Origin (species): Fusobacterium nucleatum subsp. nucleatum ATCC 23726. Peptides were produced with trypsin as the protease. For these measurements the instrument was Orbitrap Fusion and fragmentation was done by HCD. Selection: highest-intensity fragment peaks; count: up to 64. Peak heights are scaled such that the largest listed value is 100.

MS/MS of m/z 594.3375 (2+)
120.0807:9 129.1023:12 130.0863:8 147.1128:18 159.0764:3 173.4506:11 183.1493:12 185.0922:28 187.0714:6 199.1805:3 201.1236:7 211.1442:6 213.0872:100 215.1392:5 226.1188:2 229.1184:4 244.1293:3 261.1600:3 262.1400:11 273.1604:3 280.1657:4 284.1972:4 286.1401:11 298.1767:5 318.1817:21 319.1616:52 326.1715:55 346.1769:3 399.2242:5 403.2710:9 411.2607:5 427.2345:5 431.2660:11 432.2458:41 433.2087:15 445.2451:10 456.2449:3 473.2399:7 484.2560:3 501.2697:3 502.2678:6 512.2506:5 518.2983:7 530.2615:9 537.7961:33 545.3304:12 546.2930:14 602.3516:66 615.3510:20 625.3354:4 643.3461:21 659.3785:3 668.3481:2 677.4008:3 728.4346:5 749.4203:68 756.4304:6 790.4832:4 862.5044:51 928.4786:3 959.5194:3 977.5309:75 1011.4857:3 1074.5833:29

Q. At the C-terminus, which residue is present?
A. Lysine, written K.

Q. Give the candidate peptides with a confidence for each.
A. IPDLFGLIGDK (almost certain, 99%)

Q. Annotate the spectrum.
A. 213.0872 -> int(PD) | 977.5309 -> y9 | 749.4203 -> y7 | 602.3516 -> y6 | 326.1715 -> b3 | 319.1616 -> y3 | 862.5044 -> y8 | 432.2458 -> y4 | 537.7961 -> y10 2+ | 1074.5833 -> y10 | 185.0922 -> int(PD-CO) | 643.3461 -> b6 | 318.1817 -> int(LFG) | 615.3510 -> a6 | 147.1128 -> y1 | 433.2087 -> int(DLFG) | 545.3304 -> y5 | 129.1023 -> y1-H2O | 183.1493 -> a2 | 286.1401 -> int(IGD) | 262.1400 -> y2 | 431.2660 -> int(LFGL) | 120.0807 -> Imm-F | 530.2615 -> int(PDLFG) | 130.0863 -> y1-NH3 | 201.1236 -> int(DL-CO) | 473.2399 -> int(PDLF) | 211.1442 -> b2 | 756.4304 -> b7 | 298.1767 -> a3 | 728.4346 -> a7 | 399.2242 -> int(LIGD) | 229.1184 -> int(DL) | 284.1972 -> int(GLI) | 625.3354 -> b6-H2O | 959.5194 -> y9-H2O | 261.1600 -> int(LF) | 244.1293 -> y2-H2O